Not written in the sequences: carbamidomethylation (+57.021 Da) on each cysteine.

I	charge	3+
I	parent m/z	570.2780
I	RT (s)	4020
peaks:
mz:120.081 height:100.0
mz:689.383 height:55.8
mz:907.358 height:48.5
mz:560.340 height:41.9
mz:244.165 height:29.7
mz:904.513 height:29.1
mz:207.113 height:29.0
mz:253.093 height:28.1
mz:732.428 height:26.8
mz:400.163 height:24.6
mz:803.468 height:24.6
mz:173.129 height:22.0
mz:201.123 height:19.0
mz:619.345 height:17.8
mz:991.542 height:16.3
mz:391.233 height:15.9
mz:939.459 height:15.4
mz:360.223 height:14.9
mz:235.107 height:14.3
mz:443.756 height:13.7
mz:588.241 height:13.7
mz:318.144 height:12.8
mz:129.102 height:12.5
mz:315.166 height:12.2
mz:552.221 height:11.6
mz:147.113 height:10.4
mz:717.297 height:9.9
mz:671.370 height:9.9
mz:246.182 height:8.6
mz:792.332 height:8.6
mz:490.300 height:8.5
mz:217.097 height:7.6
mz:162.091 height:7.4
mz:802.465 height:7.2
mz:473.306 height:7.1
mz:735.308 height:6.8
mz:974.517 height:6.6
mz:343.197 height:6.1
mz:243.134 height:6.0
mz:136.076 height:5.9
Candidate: DHFSTFGDIESINVK, probability 0.99
Molecular formula: C76H113N19O26
Calculated mass: 1707.8104 Da
Protein: RRM domain-containing protein (100120768, A0A7M7LRB5)
Taxon: Nasonia vitripennis
Peak labels: 120.081 = F immonium | 129.102 = y1-H2O | 147.113 = y1 | 173.129 = int(SI-CO) | 201.123 = int(SI) | 207.113 = int(FS-CO) | 217.097 = int(FS-H2O) | 235.107 = int(FS) | 243.134 = int(IE) | 246.182 = y2 | 253.093 = b2 | 315.166 = int(SIN) | 343.197 = y3-NH3 | 360.223 = y3 | 400.163 = b3 | 473.306 = y4 | 560.340 = y5 | 588.241 = b5 | 671.370 = y6-H2O | 689.383 = y6 | 717.297 = b6-H2O | 735.308 = b6 | 792.332 = b7 | 802.465 = y7 | 907.358 = b8 | 974.517 = y9

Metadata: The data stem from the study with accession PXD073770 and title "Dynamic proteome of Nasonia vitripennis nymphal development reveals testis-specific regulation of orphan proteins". This one is from Nasonia vitripennis. The peptides come from proteins digested with trypsin. Instrument of acquisition: Q Exactive HF.